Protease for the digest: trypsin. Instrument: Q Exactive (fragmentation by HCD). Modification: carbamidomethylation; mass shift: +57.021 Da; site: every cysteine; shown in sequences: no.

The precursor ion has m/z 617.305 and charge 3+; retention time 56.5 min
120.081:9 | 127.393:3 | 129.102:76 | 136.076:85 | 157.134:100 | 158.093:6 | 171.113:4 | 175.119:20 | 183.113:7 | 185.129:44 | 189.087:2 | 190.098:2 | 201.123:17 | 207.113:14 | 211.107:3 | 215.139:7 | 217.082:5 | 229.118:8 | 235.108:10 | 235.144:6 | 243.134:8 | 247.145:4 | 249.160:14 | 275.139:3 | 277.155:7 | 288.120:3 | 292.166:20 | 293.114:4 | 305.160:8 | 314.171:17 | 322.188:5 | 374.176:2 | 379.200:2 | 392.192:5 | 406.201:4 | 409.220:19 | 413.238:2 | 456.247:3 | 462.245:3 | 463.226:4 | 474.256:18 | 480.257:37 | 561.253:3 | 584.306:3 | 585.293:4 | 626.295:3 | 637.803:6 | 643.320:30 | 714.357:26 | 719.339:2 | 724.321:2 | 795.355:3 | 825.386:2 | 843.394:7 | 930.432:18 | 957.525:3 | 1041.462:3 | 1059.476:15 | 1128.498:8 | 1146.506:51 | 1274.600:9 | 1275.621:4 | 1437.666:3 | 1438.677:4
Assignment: ALEVYKSESEAYASFR (prob. 0.99)
PTMs: none | Calculated mass: 1848.8894 Da | Share of listed intensity explained: 78% | Backbone bonds with an ion: 14 of 15 | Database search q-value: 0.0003 | Observed mass: 1848.893 Da
Peaks accounted for:
| m/z | ion |
|---|---|
| 120.08 | immonium F |
| 136.08 | immonium Y |
| 157.13 | a2 |
| 158.09 | y1-NH3 |
| 175.12 | y1 |
| 185.13 | b2 |
| 189.09 | internal-SE-CO |
| 201.12 | internal-EV-CO |
| 207.11 | internal-AY-CO |
| 211.11 | internal-EV-H2O |
| 215.14 | internal-LE-CO |
| 217.08 | internal-SE |
| 229.12 | internal-EV |
| 235.11 | internal-AY |
| 243.13 | internal-LE |
| 288.12 | internal-SEA |
| 292.17 | internal-YK |
| 305.16 | y2-NH3 |
| 314.17 | b3 |
| 322.19 | y2 |
| 379.20 | internal-YKS |
| 392.19 | y3-NH3 |
| 409.22 | y3 |
| 413.24 | b4 |
| 462.25 | y4-H2O |
| 463.23 | y4-NH3 |
| 480.26 | y4 |
| 626.30 | y5-NH3 |
| 637.80 | y11^2+ |
| 643.32 | y5 |
| 714.36 | y6 |
| 719.34 | y12^2+ |
| 825.39 | y7-H2O |
| 843.39 | y7 |
| 930.43 | y8 |
| 1041.46 | y9-H2O |
| 1059.48 | y9 |
| 1128.50 | y10-H2O |
| 1146.51 | y10 |
| 1274.60 | y11 |
| 1437.67 | y12 |
| 1438.68 | y12 isotope |